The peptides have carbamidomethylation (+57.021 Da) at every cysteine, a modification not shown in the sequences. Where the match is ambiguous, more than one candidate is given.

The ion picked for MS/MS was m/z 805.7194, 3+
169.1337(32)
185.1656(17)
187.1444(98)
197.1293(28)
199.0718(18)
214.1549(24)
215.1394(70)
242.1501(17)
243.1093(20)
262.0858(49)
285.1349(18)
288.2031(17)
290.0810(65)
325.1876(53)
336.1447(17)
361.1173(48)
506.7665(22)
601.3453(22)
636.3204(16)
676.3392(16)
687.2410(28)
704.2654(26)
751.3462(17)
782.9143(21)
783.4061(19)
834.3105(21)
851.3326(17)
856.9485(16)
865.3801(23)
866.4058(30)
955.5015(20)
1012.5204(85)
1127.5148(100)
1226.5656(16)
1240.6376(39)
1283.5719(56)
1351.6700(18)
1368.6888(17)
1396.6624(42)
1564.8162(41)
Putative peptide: CEATNQFPVQIDGPEQHFAVK
Confidence: 90%
Mods: only the fixed ones; Molecular formula: C106H159N29O34S; Calculated mass: 2414.1325 Da; Cleavages seen: 9 of 20; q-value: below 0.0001
Peak assignments:
169.1337  int(PV-CO)
197.1293  int(PV)
214.1549  int(QI-CO)
242.1501  int(QI)
243.1093  int(NQ)
262.0858  a2
285.1349  int(HF)
290.0810  b2
325.1876  int(PVQ)
361.1173  b3
506.7665  y9++
601.3453  y5
676.3392  y12-NH3++
687.2410  b6-NH3
704.2654  b6
782.9143  y14++
834.3105  b7-NH3
851.3326  b7
955.5015  y8
1012.5204  y9
1240.6376  y11
1351.6700  y12-NH3
1368.6888  y12
1564.8162  y14

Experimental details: Protein cleavage by trypsin. Fragmentation used: HCD.